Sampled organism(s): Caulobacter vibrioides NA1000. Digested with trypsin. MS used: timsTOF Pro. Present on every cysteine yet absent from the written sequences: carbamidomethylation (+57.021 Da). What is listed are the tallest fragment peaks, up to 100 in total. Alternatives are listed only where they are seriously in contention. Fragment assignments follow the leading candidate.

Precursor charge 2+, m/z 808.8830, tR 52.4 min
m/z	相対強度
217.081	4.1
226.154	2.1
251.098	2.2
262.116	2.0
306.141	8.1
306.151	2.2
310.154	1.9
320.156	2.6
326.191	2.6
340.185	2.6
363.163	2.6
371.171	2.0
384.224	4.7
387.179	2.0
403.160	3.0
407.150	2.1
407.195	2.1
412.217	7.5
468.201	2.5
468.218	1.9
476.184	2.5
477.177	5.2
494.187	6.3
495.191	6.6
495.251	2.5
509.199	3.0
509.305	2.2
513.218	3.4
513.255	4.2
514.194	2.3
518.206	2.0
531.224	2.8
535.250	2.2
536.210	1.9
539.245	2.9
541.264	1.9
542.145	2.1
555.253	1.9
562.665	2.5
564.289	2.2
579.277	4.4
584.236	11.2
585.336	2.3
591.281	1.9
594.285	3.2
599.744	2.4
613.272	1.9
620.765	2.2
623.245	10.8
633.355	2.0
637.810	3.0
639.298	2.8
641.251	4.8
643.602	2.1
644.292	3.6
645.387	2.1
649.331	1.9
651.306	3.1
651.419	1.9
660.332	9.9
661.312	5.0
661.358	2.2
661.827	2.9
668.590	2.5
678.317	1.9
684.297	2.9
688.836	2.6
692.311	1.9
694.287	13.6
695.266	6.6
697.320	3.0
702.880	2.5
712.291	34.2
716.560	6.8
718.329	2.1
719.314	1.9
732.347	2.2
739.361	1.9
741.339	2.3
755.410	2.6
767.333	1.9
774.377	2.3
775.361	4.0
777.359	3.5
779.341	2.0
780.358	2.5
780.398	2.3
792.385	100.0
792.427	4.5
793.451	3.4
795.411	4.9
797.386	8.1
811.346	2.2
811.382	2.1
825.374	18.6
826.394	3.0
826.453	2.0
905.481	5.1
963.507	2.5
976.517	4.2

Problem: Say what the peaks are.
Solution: 468.201 (y4), 539.245 (y5 +A), 792.385 (y8 +PGV), 905.481 (y9 +I), 976.517 (y10 +A), 407.150 (b3 +DYQ), 494.187 (b4 +S), 641.251 (b5 +F), 712.291 (b6 +A), 825.374 (b7 +I), 262.116 (y2-H2O), 363.163 (y3-H2O), 678.317 (y7-NH3), 774.377 (y8-H2O), 775.361 (y8-NH3), 476.184 (b4-H2O), 623.245 (b5-H2O), 694.287 (b6-H2O), 695.266 (b6-NH3), 251.098 (a2), 684.297 (a6), 306.141 (int(SFA)), 412.217 (int(PGVAS))

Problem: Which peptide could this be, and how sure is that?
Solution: {"DYQSFAIPGVASTFN": "99%"}

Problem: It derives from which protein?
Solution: TonB dependent receptor (CCNA_03615, A0A0H3CDK2), residues 418 to 432.